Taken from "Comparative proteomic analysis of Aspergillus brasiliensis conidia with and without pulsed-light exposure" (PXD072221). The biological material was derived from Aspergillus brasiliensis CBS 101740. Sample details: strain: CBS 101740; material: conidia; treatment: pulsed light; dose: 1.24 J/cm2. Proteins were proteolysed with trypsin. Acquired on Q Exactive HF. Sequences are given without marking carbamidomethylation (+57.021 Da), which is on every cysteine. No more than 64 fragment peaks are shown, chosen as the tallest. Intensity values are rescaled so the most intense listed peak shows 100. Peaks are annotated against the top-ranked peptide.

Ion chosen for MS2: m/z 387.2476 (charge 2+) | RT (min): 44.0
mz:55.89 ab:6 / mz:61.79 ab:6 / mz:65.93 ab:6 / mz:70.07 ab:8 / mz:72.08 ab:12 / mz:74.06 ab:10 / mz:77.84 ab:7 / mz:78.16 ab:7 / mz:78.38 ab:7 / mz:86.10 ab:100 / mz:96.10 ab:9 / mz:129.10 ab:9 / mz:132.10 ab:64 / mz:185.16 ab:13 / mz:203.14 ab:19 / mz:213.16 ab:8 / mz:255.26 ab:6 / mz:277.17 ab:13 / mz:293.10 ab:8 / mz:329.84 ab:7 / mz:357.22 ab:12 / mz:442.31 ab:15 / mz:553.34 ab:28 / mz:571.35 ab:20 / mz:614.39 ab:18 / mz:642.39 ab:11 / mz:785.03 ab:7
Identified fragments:
- y1+ +L, 132.10
- y2+ +A, 203.14
- b3+ +RLS, 357.22
- b5+ +IT, 571.35
- b6+ +A, 642.39
- b5-H2O+, 553.34
- b5-H2O++, 277.17
- T immonium, 74.06
- L/I immonium, 86.10
Peptide call: RLSITAL (confidence 90%)
Modifications: none
Chemical formula: C34H64N10O10
Theoretical neutral mass: 772.4807 Da
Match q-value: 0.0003
Protein match: Nephrocystin 3-like N-terminal domain-containing protein (ASPBRDRAFT_162737, A0A1L9U5M6)
Location: 1995-2001
Species: Aspergillus brasiliensis